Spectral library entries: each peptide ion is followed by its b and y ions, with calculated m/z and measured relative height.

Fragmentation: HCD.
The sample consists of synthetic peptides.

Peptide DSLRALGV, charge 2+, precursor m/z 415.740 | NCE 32
118.086,83 [y(1)];
175.108,100 [y(2)];
203.066,18 [b(2)];
236.629,5 [b(4)^2];
272.148,4 [b(5)^2];
288.192,4 [y(3)];
316.150,1 [b(3)];
472.251,45 [b(4)];
515.330,62 [y(5)];
543.289,71 [b(5)];
656.373,70 [b(6)];
713.394,82 [b(7)];
715.446,11 [y(7)]

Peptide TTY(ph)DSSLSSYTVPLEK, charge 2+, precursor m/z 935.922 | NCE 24
147.113,2 [y(1)];
203.103,3 [b(2)];
276.155,2 [y(2)];
446.132,2 [b(3)];
486.292,100 [y(4)];
561.159,7 [b(4)];
585.361,6 [y(5)];
648.191,4 [b(5)];
686.408,10 [y(6)];
735.223,2 [b(6)];
834.874,2 [y(14)^2];
848.307,5 [b(7)];
849.472,7 [y(7)];
1023.536,35 [y(9)];
1136.620,11 [y(10)];
1223.652,9 [y(11)];
1310.684,7 [y(12)];
1385.551,6 [b(12)];
1425.711,4 [y(13)];
1668.740,2 [y(14)]

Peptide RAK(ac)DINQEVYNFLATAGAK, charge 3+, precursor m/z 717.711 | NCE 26
147.113,6 [y(1)];
275.171,6 [y(3)];
370.706,15 [b(6)^2];
434.735,38 [b(7)^2];
447.256,15 [y(5)];
499.257,63 [b(8)^2];
513.278,15 [b(4)];
518.293,32 [y(6)];
548.791,13 [b(9)^2];
626.362,30 [b(5)];
630.323,5 [b(10)^2];
631.377,53 [y(7)];
740.405,31 [b(6)];
760.878,32 [b(12)^2];
778.446,30 [y(8)];
868.464,22 [b(7)];
892.489,51 [y(9)];
997.506,56 [b(8)];
1055.552,100 [y(10)];
1096.575,42 [b(9)];
1154.620,32 [y(11)];
1283.663,8 [y(12)]

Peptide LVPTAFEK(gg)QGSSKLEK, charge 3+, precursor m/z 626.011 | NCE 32
147.113,21 [y(1)];
213.160,22 [b(2)];
276.155,8 [y(2)];
389.239,12 [y(3)];
559.812,8 [y(9)^2];
604.366,6 [y(5)];
624.333,5 [y(10)^2];
691.398,6 [y(6)];
697.867,19 [y(11)^2];
733.386,34 [y(12)^2];
748.420,38 [y(7)];
783.910,38 [y(13)^2];
832.436,100 [y(14)^2];
876.479,16 [y(8)];
1118.616,11 [y(9)];
1247.659,7 [y(10)];
1394.727,6 [y(11)]

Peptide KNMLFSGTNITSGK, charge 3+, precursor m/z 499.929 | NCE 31
147.113,14 [y(1)];
204.134,20 [y(2)];
253.153,2 [y(5)^2];
291.166,38 [y(3)];
310.174,3 [y(6)^2];
360.698,3 [y(7)^2];
361.189,4 [b(6)^2];
374.186,21 [b(3)];
392.214,100 [y(4)];
487.270,64 [b(4)];
505.298,39 [y(5)];
619.341,54 [y(6)];
634.338,31 [b(5)];
720.389,14 [y(7)];
721.370,15 [b(6)];
777.410,20 [y(8)];
778.392,22 [b(7)];
864.442,23 [y(9)];
879.439,9 [b(8)];
993.482,14 [b(9)];
1011.511,3 [y(10)]

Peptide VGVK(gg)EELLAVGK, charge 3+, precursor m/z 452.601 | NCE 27
147.113,6 [y(1)];
157.097,8 [b(2)];
187.624,1 [y(4)^2];
204.134,47 [y(2)];
244.166,12 [y(5)^2];
249.655,2 [b(4)^2];
256.166,4 [b(3)];
300.708,4 [y(6)^2];
303.203,40 [y(3)];
314.177,3 [b(5)^2];
374.240,100 [y(4)];
378.698,7 [b(6)^2];
435.240,5 [b(7)^2];
487.324,94 [y(5)];
491.782,2 [b(8)^2];
498.303,7 [b(4)];
550.819,14 [y(9)^2];
600.408,25 [y(6)];
627.346,11 [b(5)];
628.864,10 [y(11)^2];
729.451,10 [y(7)];
756.389,45 [b(6)];
858.493,7 [y(8)];
869.473,36 [b(7)];
982.557,2 [b(8)];
1053.594,2 [b(9)];
1100.631,1 [y(9)]